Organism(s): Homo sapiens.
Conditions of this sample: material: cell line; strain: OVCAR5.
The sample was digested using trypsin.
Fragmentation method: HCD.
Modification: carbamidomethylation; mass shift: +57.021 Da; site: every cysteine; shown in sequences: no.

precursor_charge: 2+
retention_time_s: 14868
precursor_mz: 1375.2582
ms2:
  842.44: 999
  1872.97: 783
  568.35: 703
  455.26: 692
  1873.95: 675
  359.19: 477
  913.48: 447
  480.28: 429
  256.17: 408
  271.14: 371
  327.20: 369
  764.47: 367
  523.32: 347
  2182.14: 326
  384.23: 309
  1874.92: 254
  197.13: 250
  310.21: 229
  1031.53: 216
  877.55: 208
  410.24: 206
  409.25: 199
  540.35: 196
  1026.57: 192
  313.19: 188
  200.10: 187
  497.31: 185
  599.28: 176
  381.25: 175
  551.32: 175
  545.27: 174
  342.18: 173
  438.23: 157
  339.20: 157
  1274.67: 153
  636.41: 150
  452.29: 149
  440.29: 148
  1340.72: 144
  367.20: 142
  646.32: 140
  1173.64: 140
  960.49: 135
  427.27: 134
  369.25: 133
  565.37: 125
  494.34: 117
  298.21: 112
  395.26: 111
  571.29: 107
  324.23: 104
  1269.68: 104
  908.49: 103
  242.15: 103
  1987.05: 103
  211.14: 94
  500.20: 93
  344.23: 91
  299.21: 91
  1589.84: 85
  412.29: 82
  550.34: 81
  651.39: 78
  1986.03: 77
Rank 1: ALAAQLPVLPWSEVTFLAPVTWPDK (0.99)
Mods: none; Formula: C133H201N29O34; Theoretical neutral mass: 2748.4891 Da; Mass error: +4.6 ppm; Matched intensity: 68%; Cleavages seen: 15 of 24; From protein: Oxaloacetate tautomerase FAHD2B, mitochondrial (FAHD2B, Q6P2I3); Location: 83-107; Protein's organism: Homo sapiens; Measured neutral mass: 2748.502 Da; Stretches of unproven order: A1-A3, P7-V8, P10-W11, S12-V14, P19-V20, P23-K25
Marked peaks: 197.13 is PV internal | 200.10 is AQ internal | 211.14 is LP internal | 242.15 is QL internal | 256.17 is b3 | 271.14 is AAQ internal | 299.21 is a4 | 310.21 is LPV internal | 313.19 is AQL internal | 327.20 is b4 | 339.20 is QLP internal | 359.19 is y3 | 381.25 is LAPV internal | 384.23 is LAAQ internal | 410.24 is AQLP internal | 427.27 is a5 | 438.23 is b5-NH3 | 455.26 is b5 | 540.35 is a6 | 545.27 is y4 | 550.34 is b6-H2O | 551.32 is b6-NH3 | 568.35 is b6 | 599.28 is PWSEV internal | 646.32 is y5 | 764.47 is b8 | 842.44 is y7 | 877.55 is b9 | 913.48 is y8 | 1026.57 is y9 | 1173.64 is y10 | 1274.67 is y11 | 1589.84 is y14 | 1872.97 is y16 | 1986.03 is y17 | 2182.14 is y19